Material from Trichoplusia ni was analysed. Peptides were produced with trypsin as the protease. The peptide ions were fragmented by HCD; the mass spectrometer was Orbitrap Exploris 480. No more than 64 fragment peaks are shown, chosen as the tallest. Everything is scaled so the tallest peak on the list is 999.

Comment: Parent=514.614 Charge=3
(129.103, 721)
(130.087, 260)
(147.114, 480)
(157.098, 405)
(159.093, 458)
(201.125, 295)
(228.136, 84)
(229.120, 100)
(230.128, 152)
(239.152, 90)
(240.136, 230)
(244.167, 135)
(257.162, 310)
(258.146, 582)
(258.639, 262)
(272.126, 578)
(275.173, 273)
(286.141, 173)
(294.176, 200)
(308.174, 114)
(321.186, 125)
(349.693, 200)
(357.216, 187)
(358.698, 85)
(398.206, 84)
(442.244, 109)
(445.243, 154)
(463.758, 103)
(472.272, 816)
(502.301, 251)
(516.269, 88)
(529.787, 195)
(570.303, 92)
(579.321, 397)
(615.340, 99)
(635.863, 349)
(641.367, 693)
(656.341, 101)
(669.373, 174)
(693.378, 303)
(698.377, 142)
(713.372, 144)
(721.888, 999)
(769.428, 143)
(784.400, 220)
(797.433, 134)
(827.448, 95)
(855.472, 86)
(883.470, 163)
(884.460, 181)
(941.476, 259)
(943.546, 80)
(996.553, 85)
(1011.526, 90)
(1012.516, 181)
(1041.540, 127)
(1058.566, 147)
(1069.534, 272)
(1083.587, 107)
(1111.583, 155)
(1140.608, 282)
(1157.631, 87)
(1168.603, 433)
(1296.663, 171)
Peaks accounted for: 147.114 is y1+ | 275.173 is y2+ | 502.301 is y5+ | 943.546 is y9+ | 472.272 is y9++ | 1058.566 is y10+ | 529.787 is y10++ | 1157.631 is y11+ | 579.321 is y11++ | 635.863 is y12++ | 693.378 is y13++ | 721.888 is y14++ | 157.098 is b2+ | 272.126 is b3+ | 1168.603 is b12+ | 130.087 is y1-NH3+ | 257.162 is y2-H2O+ | 258.146 is y2-NH3+ | 357.216 is y3-NH3+ | 463.758 is y9-NH3++ | 1041.540 is y10-NH3+ | 1140.608 is y11-NH3+ | 713.372 is y14-NH3++ | 129.103 is a2+ | 201.125 is DI-CO internal | 228.136 is VQ internal | 229.120 is DI internal | 286.141 is GDI internal | 442.244 is DIRG internal
Possible identities: {"VGDIVDIRGN(deam)GAVQK": 0.95}
PTMs: deamidation on N10; Molecular formula: C65H112N20O23; Theoretical neutral mass: 1540.8209 Da; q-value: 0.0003; Source protein: Large ribosomal subunit protein eL21 (LOC113508567, A0A7E5X4C0); Residues: 36-50; Protein's organism: Trichoplusia ni